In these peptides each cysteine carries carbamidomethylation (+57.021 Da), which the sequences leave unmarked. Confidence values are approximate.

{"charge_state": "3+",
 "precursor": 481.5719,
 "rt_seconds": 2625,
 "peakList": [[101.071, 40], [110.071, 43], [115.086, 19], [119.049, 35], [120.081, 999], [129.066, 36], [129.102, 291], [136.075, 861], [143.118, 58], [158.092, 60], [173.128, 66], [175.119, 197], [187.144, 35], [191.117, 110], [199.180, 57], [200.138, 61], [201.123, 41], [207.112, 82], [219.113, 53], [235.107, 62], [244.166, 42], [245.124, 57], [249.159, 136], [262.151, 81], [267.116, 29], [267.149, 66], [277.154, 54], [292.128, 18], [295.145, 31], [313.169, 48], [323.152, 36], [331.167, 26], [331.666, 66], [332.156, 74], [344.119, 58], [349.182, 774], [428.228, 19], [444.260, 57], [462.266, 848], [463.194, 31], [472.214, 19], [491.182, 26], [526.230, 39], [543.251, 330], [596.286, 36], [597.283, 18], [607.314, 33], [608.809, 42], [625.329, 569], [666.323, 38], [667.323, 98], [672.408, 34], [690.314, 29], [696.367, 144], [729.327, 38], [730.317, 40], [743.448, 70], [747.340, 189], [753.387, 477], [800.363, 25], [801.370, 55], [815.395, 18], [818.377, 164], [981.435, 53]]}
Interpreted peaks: 175.12 (y1 +R); 262.15 (y2 +S); 349.18 (y3 +S); 462.27 (y4 +L); 625.33 (y5 +Y); 313.17 (y5 2+); 696.37 (y6 +A); 753.39 (y7 +G); 200.14 (b2 +AK); 428.23 (b5 +GGN); 543.25 (b6 +D); 690.31 (b7 +F); 747.34 (b8 +G); 818.38 (b9 +A); 981.44 (b10 +Y); 158.09 (y1-NH3); 245.12 (y2-NH3); 332.16 (y3-NH3); 444.26 (y4-H2O); 607.31 (y5-H2O); 120.08 (b3-H2O 2+); 729.33 (b8-H2O); 730.32 (b8-NH3); 800.36 (b9-H2O); 101.07 (internal-GA-CO); 129.07 (internal-GA); 173.13 (internal-LS-CO); 201.12 (internal-LS); 207.11 (internal-AY-CO); 235.11 (internal-AY); 249.16 (internal-YL-CO); 277.15 (internal-YL); 292.13 (internal-GAY); 344.12 (internal-GGND); 136.08 (Imm-Y)
Top candidate: AKGGNDFGAYLSSR
Conf.: 95%
Mods: none
Elemental formula: C62H95N19O21
Monoisotopic mass: 1441.6950 Da
Cleavages seen: 10 of 13
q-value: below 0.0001

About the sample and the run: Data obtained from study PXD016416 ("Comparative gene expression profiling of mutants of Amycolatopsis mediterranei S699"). Sample: Amycolatopsis mediterranei S699. Proteome profiling compares wild type Amycolatopsis mediterranei S699 with the mutant DCO#34, which produces 24-desmethylrifamycin B, at 42 h and 96 h of growth to study how rifamycin and its analog are made. A strain that does not produce the analog serves as negative control. Sample conditions: material: cells. The peptides come from proteins digested with trypsin. Spectra were acquired on Q Exactive.